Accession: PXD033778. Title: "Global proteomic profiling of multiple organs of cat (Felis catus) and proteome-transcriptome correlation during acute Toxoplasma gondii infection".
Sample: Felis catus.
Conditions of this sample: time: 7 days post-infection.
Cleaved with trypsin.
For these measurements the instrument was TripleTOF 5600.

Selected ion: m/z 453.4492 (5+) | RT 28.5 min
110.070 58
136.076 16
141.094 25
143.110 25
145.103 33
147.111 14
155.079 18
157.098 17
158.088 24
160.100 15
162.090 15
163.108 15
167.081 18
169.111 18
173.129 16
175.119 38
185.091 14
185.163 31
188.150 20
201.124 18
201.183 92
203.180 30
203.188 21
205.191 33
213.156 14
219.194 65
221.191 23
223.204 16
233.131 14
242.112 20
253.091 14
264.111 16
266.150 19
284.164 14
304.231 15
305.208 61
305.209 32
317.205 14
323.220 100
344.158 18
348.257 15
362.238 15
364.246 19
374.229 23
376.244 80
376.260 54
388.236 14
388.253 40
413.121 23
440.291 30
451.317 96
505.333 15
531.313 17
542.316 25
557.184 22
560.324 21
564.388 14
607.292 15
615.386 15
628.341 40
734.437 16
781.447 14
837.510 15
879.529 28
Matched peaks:
ion	m/z
imm(H)	110.070
a1	348.257
b1	376.244
y1	451.317
b3-H2O	542.316
b3	560.324
y5	879.529
Peptide call: [iTRAQ8plex]-APSVANVGSHC[Carbamidomethyl]DLSLK[iTRAQ8plex]
Estimated confidence: 0.90
Elemental formula: C83[13C]14H163N27[15N]2O30S
Precursor error: -6.9 ppm
Bond coverage: 4 of 15
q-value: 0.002
Organism: Felis catus
Order not shown by the fragments: P2-S3, V4-C11, D12-L15